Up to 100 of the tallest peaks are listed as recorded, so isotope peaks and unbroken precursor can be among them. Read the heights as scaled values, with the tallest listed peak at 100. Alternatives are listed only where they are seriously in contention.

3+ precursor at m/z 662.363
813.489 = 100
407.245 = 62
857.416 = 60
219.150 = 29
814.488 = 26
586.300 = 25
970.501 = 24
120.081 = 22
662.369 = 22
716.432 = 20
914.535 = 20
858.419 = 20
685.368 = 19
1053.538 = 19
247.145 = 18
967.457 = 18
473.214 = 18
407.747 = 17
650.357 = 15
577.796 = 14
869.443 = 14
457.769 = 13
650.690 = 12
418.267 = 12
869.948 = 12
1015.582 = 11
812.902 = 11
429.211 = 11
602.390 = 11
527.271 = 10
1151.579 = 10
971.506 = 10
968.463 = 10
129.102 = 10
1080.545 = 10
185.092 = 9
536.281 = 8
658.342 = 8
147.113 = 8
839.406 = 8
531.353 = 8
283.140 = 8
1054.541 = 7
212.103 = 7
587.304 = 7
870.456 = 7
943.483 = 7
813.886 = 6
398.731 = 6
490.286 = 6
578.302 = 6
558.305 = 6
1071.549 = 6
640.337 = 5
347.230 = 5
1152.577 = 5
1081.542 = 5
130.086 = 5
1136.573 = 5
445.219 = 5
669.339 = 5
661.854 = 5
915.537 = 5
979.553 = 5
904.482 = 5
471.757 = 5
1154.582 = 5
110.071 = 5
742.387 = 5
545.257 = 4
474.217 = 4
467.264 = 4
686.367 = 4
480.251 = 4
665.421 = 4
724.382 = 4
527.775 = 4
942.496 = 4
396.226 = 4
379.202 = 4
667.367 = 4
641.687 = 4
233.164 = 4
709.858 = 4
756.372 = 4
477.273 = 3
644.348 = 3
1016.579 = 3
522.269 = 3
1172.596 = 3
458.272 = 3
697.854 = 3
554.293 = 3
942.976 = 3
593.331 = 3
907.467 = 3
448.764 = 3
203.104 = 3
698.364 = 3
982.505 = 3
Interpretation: TSFHIVGDITTPNAIASLK 99%
Matched intensity: 69%; Bond coverage: 14 of 18; Source protein: Peptidase M16 domain protein (Celly_2535, F0RIK8); Taxon: Cellulophaga lytica; Neutral mass: 1984.067 Da; Order not fixed by the main ion series: T1-H4, S17-L18
Fragment ions: y1 = 147.113; y3 = 347.230; y4 = 418.267; y5 = 531.353; y6 = 602.390; y7 = 716.432; y8 = 813.489; y8 2+ = 407.245; y9 = 914.535; y9 2+ = 457.769; y10 = 1015.582; b4 = 473.214; b5 = 586.300; b6 = 685.368; b7 = 742.387; b8 = 857.416; b8 2+ = 429.211; b9 = 970.501; b10 = 1071.549; b10 2+ = 536.281; b11 = 1172.596; y1-H2O = 129.102; y1-NH3 = 130.086; y8-NH3 2+ = 398.731; y9-H2O 2+ = 448.764; b7-H2O = 724.382; b8-H2O = 839.406; b10-H2O = 1053.538; b10-H2O 2+ = 527.271; b11-H2O = 1154.582; b11-H2O 2+ = 577.796; a4 = 445.219; a5 = 558.305; int. TT-H2O = 185.092; int. TT = 203.104; int. PN = 212.103; int. PNA = 283.140; int. PNAI = 396.226; int. PNAIA = 467.264; int. PNAIAS = 554.293; immonium H = 110.071; immonium F = 120.081; y8 2+ M+1 = 407.747; y9 2+ M+1 = 458.272; b4 M+1 = 474.217; b10-H2O 2+ M+1 = 527.775; b11-H2O 2+ M+1 = 578.302; b5 M+1 = 587.304; b6 M+1 = 686.367; y8 M+1 = 814.488; b8 M+1 = 858.419; y9 M+1 = 915.537; b9 M+1 = 971.506; y10 M+1 = 1016.579; b10-H2O M+1 = 1054.541

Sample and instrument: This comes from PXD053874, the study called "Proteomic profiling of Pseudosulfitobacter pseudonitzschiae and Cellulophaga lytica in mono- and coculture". The study covers Cellulophaga lytica and Pseudosulfitobacter pseudonitzschiae. Conditions of this sample: material: cells from agar colonies; medium: RMAR agar (1.2% agar). The digesting enzyme was trypsin. Fragmentation by HCD; spectra measured on Orbitrap Exploris 480.